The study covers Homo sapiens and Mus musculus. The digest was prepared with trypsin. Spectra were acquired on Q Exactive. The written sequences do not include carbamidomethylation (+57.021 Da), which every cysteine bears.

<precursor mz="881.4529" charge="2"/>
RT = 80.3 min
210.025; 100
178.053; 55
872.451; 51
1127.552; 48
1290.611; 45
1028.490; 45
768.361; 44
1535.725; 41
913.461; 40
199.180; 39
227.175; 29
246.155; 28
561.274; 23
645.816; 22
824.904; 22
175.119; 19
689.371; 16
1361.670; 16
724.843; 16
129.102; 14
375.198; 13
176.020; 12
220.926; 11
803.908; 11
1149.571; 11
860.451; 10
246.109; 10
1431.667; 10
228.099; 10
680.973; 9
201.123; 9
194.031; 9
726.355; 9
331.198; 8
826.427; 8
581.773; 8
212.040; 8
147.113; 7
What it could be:
1. LLSSAYVDSHKWEAR	almost certain
Molecular formula: C79H120N22O24
Monoisotopic mass: 1760.8846 Da
Mass error: +3.8 ppm
Share of listed intensity explained: 68%
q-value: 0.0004
Protein: Small ribosomal subunit protein mS27 (MRPS27, Q92552)
Position in protein: 29-43
Protein's organism: Homo sapiens
Termini: one end was not made by the enzyme
Stretches of unproven order: none
Peak labels: 175.12 [y1], 246.16 [y2], 375.20 [y3], 561.27 [y4], 689.37 [y5], 826.43 [y6], 913.46 [y7], 1028.49 [y8], 1127.55 [y9], 1290.61 [y10], 645.82 [y10^2+], 1361.67 [y11], 724.84 [y12^2+], 1535.73 [y13], 768.36 [y13^2+], 824.90 [y14^2+], 227.18 [b2], 1431.67 [y12-NH3], 199.18 [a2], 872.45 [precursor-H2O^2+], 201.12 [internal LS], 228.10 [internal SSA-H2O], 246.11 [internal SSA]